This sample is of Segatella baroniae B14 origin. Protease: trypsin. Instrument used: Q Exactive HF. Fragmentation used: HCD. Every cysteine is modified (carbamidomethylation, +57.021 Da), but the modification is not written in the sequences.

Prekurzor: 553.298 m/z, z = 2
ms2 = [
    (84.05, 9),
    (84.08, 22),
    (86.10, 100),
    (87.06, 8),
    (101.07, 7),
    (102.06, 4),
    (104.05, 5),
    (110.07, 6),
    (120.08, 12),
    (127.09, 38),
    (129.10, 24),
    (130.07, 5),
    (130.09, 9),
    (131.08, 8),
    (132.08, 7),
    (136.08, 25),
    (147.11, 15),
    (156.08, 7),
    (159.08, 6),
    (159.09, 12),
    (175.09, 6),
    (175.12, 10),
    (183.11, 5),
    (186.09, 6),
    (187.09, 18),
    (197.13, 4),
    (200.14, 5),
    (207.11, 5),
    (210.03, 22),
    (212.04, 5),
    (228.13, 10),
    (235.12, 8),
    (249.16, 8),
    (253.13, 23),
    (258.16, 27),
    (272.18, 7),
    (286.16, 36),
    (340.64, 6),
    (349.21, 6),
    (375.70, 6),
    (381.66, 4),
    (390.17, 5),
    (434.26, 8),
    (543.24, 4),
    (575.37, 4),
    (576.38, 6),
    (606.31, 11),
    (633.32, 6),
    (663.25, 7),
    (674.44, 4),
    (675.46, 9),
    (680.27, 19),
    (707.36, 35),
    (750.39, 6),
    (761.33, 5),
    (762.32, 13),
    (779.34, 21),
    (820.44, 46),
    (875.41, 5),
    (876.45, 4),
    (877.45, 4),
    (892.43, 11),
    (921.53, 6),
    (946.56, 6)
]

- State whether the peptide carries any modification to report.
  None to report.

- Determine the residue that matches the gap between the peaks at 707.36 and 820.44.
  The gap amounts to 113.08; the matching residue is leucine or isoleucine (L/I) at residue mass 113.08.

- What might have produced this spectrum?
  VWITGDSTVK (secure)

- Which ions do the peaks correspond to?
  147.11,y1
434.26,y4
606.31,y6
707.36,y7
820.44,y8
286.16,b2
129.10,y1-H2O
130.09,y1-NH3
258.16,a2
84.08,imm. K-NH3
86.10,imm. L/I
159.09,imm. W